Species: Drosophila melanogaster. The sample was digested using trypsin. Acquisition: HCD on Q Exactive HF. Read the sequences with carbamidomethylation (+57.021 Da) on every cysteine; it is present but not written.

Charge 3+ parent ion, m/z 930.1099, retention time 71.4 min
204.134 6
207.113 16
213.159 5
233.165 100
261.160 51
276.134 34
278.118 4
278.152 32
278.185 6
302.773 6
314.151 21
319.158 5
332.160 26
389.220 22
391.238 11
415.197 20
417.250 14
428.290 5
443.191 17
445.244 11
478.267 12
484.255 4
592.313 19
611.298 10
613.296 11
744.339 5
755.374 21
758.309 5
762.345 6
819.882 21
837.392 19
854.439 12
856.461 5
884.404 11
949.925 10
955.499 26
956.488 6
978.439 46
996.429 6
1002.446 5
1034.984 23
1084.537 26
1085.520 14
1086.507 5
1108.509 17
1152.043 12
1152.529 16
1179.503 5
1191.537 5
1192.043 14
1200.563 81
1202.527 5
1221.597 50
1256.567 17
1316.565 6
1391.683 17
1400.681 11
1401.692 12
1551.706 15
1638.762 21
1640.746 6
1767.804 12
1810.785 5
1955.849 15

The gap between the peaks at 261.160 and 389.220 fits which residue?
Gap: 128.060 | Match: glutamine (Q) | Residue mass: 128.059

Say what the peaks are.
233.165: a2
261.160: b2
276.134: internal FQ
278.152: y2
314.151: internal PSF-H2O
332.160: internal PSF
389.220: b3
391.238: y3
445.244: internal PSFL
478.267: y4
592.313: y5
611.298: y10++
755.374: y6
819.882: y14++
854.439: y7
884.404: y15++
949.925: y16++
955.499: y8
978.439: y17++
1034.984: y18++
1084.537: y9
1108.509: y19++
1152.043: y20++
1191.537: y21-H2O++
1192.043: y21-NH3++
1200.563: y21++
1221.597: y10
1391.683: y12
1551.706: y13
1638.762: y14
1767.804: y15
1955.849: y17

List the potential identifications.
LFQPSFLGMESCGIHETVYNSIMK - 0.99

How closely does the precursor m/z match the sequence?
That is an error of +0.3 ppm, since the calculated m/z is 930.1096.

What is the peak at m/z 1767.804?
The signal at m/z 1767.804 corresponds to y15, namely the last 15 residues (ESCGIHETVYNSIMK), charge 1+.